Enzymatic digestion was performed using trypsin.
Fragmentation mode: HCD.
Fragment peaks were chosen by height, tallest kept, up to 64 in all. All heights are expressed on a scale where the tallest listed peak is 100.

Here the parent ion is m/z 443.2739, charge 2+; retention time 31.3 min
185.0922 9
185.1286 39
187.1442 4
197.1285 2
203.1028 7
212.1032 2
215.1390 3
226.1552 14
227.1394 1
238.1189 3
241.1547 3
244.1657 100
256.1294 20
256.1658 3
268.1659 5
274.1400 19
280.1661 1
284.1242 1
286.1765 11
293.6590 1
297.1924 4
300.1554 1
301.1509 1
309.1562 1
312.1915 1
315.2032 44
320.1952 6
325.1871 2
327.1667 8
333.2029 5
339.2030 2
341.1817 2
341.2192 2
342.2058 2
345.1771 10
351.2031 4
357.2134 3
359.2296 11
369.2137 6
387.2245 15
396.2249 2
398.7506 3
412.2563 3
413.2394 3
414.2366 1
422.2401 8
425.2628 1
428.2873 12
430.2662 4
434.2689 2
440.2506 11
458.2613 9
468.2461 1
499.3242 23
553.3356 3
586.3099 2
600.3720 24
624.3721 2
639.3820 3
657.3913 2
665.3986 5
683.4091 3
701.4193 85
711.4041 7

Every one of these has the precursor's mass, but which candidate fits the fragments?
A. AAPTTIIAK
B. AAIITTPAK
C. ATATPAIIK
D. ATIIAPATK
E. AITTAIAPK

Answer E: AITTAIAPK. Matching b and y ions: 1 for A, 2 for B, 1 for C, 2 for D and 10 for E.

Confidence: 0.99
Annotation:
ion	m/z
y2	244.1657
y3	315.2032
y4	428.2873
y5	499.3242
y6	600.3720
y7	701.4193
b2	185.1286
b3	286.1765
b4	387.2245
b5	458.2613
y2-H2O	226.1552
y2-NH3	227.1394
y3-H2O	297.1924
y7-H2O	683.4091
y7-H2O^2	342.2058
y8-H2O^2	398.7506
b3-H2O	268.1659
b4-H2O	369.2137
b5-H2O	440.2506
b6-H2O	553.3356
b7-H2O	624.3721
a4	359.2296
a5	430.2662
precursor-H2O^2	434.2689
int(TT-H2O)	185.0922
int(IT-CO)	187.1442
int(IT-H2O)	197.1285
int(TT)	203.1028
int(IT)	215.1390
int(TTA-H2O)	256.1294
int(AIA)	256.1658
int(TTA)	274.1400
int(TAIA)	357.2134